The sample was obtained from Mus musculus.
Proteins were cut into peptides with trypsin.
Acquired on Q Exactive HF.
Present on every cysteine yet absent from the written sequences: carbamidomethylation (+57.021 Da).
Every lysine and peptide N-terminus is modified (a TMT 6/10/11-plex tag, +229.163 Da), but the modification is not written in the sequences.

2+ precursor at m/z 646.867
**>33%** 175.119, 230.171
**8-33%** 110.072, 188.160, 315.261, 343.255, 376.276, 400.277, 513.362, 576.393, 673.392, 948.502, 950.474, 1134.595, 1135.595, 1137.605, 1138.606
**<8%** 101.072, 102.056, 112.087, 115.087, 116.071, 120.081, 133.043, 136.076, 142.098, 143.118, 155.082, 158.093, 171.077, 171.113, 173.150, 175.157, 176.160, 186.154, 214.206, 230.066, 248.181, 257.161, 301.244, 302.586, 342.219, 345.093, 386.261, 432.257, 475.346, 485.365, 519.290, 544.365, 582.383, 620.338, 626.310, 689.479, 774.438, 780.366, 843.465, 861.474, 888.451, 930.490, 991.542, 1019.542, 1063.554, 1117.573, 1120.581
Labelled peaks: Imm-R-NH3 = 112.09; Imm-C(cam) = 133.04; y1-NH3 = 158.09; y1 = 175.12; whole tag = 230.17; y2-NH3 = 257.16; a1 = 315.26; b1 = 343.26; b2 = 400.28; y4 = 432.26; a3 = 485.37; b3 = 513.36; y5 = 519.29; y6 = 620.34; b4 = 673.39; b5 = 774.44; y7 = 780.37; b6-H2O = 843.47; b6 = 861.47; b7-H2O = 930.49; b7 = 948.50; y9 = 950.47; a8 = 991.54; b8 = 1019.54
Possible sequences:
#1 LGICTSSAVR, 0.99
Calculated mass: 1291.7121 Da
Share of listed intensity explained: 56%
Taxon: Mus musculus
Measured neutral mass: 1291.719 Da